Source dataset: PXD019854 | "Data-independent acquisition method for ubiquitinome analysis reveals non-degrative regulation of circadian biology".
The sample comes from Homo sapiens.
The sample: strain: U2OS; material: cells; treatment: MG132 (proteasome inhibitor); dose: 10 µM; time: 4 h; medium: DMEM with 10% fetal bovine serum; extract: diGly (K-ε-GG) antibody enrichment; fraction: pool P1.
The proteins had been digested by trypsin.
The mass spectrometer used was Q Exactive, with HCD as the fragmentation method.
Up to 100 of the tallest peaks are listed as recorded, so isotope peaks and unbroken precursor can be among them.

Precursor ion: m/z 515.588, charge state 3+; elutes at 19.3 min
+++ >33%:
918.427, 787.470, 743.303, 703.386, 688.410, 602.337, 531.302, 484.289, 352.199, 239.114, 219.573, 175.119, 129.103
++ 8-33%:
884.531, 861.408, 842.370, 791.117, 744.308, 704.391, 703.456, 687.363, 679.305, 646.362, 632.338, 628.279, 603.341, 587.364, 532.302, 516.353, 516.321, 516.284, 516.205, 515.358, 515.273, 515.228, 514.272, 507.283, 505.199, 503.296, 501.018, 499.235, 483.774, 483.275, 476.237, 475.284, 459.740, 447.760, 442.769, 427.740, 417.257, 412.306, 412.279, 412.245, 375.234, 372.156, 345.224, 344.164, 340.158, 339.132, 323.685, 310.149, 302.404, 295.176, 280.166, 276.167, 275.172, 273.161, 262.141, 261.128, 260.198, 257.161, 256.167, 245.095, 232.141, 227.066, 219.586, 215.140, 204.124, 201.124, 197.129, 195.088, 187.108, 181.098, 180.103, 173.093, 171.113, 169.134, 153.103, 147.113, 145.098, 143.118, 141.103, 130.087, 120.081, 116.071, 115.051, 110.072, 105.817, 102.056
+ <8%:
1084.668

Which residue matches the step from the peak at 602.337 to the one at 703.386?
The step is 101.049; threonine (T) has residue mass 101.048 and matches it.

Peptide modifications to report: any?
Yes, the peptide is modified: oxidation on M4 and a diglycine remnant of ubiquitin on K11.

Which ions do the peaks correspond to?
175.119 y_1 +R, 417.257 y_2 +K(+114.04), 531.302 y_3 +N, 602.337 y_4 +A, 703.386 y_5 +T, 239.114 b_2 +TH, 352.199 b_3 +L, 499.235 b_4 +M(+15.99), 628.279 b_5 +E, 743.303 b_6 +D, 372.156 b_6^2, 842.370 b_7 +V, 679.305 b_6-CH4SO, 505.199 int. LM(+15.99)ED, 102.056 E immonium, 110.072 H immonium, 532.302 y_3 iso1, 603.341 y_4 iso1, 704.391 y_5 iso1, 744.308 b_6 iso1

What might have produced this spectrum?
THLM(+15.99)EDVTANK(+114.04)R
Confidence: secure, 99%

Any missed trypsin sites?
Missed sites: 0.